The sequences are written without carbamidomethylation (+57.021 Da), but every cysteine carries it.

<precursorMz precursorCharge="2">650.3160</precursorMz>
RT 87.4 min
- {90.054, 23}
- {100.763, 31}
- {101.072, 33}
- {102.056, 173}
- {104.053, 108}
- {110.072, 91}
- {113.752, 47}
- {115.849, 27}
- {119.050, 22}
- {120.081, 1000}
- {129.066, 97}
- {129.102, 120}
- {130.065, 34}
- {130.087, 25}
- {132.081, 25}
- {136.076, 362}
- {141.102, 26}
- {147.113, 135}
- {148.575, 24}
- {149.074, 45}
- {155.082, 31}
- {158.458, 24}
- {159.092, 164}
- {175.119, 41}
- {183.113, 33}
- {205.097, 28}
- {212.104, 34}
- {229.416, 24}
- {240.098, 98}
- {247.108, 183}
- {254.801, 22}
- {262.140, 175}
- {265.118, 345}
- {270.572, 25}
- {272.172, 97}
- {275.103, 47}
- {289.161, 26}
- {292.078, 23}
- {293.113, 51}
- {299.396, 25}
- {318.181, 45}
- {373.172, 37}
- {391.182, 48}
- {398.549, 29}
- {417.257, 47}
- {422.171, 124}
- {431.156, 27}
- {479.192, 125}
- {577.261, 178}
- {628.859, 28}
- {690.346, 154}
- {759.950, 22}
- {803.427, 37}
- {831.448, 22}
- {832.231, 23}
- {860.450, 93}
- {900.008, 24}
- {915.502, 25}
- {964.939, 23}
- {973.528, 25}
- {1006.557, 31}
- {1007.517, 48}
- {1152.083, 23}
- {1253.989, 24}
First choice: EYFGLLWEDK
Confidence: 99%
Other candidates: none
Modifications: none | Formula: C63H86N12O18 | Precursor mass error: -0.7 ppm | Matched intensity: 68% | Cleavages seen: 8 of 9 | Measured neutral mass: 1298.617 Da | Order not shown by the fragments: E1-Y2
Ion assignments:
102.056  a1
120.081  imm F
129.102  y1-H2O
130.087  y1-NH3
136.076  imm Y
147.113  y1
159.092  imm W
205.097  internal-FG
262.140  y2
265.118  a2
275.103  b2-H2O
293.113  b2
318.181  internal-FGL
373.172  y3-H2O
391.182  y3
422.171  b3-H2O
431.156  internal-WED
479.192  b4-H2O
577.261  y4
690.346  y5
803.427  y6
860.450  y7
1007.517  y8

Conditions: Peptides were produced with trypsin as the protease. Instrument used: Q Exactive.